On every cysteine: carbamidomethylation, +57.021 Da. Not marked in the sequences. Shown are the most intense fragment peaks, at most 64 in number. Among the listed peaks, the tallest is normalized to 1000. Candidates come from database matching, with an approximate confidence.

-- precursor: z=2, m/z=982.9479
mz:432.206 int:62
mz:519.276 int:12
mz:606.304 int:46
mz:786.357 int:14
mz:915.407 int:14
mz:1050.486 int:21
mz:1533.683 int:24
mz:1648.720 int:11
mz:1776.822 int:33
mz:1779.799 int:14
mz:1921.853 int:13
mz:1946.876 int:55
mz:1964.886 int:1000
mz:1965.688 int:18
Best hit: TSKDPEQEGCNLSLGDSK
Probability correct: 90%
Chemical formula: C78H129N23O34S
Theoretical neutral mass: 1963.8793 Da
Precursor error: +1.0 ppm
Backbone bonds with an ion: 7 of 17
Annotated peaks: precursor (1964.886) | b4 (432.206) | y6 (606.304) | y16 (1776.822) | y14 (1533.683) | y10 (1050.486) | b8 (915.407) | b7 (786.357) | y5 (519.276) | y15 (1648.720)

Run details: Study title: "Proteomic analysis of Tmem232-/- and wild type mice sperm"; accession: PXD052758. Species sampled: Mus musculus. Conditions of this sample: material: sperm from caudal epididymis; time: 8 weeks old; multiplexed genotypes: Tmem232 knockout and wild type. The peptides come from proteins digested with trypsin. Instrument: timsTOF Pro. Charge deconvolution was applied to those fragments whose charge was readable.